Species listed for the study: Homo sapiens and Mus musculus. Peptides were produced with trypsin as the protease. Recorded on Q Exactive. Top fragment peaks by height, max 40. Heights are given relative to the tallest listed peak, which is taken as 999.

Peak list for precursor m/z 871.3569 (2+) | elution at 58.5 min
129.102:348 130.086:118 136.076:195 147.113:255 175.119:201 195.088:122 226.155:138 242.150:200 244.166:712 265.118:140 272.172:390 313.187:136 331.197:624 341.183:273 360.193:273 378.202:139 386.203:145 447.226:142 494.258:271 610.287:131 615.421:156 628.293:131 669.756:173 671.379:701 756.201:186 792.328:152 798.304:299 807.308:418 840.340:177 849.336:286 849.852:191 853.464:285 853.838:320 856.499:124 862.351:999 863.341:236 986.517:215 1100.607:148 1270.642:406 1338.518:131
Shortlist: {"SAGEEEDGPVLTDEQK + a calcium ion in place of two protons (+37.947 Da) (site open)": "tentative"}
Measured neutral mass: 1740.699 Da
Peak annotations:
| m/z | ion |
|---|---|
| 147.113 | y_1 |
| 986.517 | y_9 |
| 792.328 | y_14^2+ |
| 756.201 | b_7 |
| 1338.518 | b_13 |
| 129.102 | y_1-H2O |
| 130.086 | y_1-NH3 |
| 386.203 | y_3-H2O |
| 862.351 | precursor-H2O^2+ |